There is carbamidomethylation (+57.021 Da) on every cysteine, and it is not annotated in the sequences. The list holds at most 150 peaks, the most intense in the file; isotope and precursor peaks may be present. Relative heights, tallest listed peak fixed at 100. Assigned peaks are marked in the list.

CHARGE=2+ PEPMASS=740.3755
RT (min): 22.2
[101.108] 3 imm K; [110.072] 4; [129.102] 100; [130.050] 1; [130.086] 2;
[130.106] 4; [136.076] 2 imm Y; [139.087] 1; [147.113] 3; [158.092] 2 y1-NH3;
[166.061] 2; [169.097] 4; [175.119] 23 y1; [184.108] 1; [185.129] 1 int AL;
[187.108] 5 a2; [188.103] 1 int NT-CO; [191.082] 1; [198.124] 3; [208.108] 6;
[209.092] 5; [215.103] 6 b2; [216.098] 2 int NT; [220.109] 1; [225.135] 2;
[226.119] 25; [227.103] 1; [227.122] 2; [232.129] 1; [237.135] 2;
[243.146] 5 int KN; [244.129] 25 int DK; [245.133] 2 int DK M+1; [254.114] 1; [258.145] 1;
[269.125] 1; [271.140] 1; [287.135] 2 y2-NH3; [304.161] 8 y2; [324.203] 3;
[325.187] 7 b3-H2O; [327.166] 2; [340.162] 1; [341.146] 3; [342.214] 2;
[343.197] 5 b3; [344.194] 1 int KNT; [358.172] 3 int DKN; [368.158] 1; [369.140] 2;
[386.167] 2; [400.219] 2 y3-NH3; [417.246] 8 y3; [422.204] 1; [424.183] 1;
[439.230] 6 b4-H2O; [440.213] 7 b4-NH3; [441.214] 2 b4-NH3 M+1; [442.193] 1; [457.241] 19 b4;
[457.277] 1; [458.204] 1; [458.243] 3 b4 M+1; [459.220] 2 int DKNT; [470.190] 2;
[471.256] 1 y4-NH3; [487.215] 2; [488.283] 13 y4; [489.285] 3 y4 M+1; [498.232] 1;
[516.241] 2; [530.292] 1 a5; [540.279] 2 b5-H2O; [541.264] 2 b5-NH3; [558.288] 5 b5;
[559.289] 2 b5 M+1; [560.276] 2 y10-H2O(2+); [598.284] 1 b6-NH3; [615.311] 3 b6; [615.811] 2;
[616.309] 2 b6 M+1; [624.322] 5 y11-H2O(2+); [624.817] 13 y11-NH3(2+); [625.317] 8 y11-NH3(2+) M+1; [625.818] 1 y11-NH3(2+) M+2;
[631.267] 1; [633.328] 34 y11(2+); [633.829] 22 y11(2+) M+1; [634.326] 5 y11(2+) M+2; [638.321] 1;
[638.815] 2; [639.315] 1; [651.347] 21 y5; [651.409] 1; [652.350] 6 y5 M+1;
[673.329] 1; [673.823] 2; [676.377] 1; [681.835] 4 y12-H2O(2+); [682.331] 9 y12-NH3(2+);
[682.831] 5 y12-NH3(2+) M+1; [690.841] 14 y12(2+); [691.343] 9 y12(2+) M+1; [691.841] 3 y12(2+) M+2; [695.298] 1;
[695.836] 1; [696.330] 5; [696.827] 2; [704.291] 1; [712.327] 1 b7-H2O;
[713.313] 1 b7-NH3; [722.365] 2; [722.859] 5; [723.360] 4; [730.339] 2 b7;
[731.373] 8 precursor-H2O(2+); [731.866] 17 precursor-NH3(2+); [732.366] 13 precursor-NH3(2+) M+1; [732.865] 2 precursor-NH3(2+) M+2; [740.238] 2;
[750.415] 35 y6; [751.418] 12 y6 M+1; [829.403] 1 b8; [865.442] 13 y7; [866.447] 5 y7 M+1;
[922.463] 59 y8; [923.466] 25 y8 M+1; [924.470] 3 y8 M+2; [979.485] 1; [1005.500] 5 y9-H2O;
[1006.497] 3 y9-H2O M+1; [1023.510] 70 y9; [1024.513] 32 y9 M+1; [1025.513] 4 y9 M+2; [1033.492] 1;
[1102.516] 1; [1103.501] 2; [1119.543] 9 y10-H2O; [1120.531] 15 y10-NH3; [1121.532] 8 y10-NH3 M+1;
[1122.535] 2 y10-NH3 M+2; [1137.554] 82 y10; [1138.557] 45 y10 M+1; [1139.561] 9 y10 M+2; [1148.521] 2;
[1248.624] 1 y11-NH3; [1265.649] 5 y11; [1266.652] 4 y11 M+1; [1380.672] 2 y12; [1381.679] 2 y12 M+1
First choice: VDKNTGDVYALER, very strong, 99%
Modified residues: none
Formula: C63H102N18O23
Matched intensity: 77%
Bond coverage: 12 of 12
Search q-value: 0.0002
Measured neutral mass: 1478.736 Da
Residues the ladder does not order: none

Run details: Peptides were produced with trypsin as the protease. What were the spectra measured on? Q Exactive HF-X.